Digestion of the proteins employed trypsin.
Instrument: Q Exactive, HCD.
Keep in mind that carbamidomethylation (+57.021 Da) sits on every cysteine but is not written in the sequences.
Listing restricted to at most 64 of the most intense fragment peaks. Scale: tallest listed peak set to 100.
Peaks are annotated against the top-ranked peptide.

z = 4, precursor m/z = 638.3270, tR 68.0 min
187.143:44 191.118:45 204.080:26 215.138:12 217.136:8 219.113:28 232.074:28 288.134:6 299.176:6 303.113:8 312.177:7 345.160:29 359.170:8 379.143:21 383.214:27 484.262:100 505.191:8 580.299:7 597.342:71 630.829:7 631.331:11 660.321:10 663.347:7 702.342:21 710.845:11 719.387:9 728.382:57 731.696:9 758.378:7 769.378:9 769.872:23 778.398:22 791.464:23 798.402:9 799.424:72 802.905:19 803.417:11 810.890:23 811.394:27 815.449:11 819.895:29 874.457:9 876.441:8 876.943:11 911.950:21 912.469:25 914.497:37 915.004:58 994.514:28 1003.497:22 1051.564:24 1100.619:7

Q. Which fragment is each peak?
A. 187.143: int. TL-CO, 191.118: a2, 204.080: int. AC-CO, 215.138: int. TL, 219.113: b2, 232.074: int. AC, 299.176: y5++, 303.113: int. ACA, 312.177: y2, 345.160: int. CAI, 379.143: b3, 383.214: y3, 484.262: y4, 505.191: int. CAIC, 597.342: y5, 663.347: y17+++, 719.387: y13++, 728.382: y6, 769.378: b13++, 799.424: y7, 810.890: b14-H2O++, 811.394: b14-H2O++ iso1, 819.895: b14++, 876.441: b15++, 876.943: b15++ iso1, 911.950: b16++, 914.497: y16++, 915.004: y16++ iso1, 994.514: y17++

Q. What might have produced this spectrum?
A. {"FACAICPHRPVLDTLAMLTAHR": "confident"}

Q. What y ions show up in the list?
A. y2, y3, y4, y5, y6, y7, y13, y16 and y17.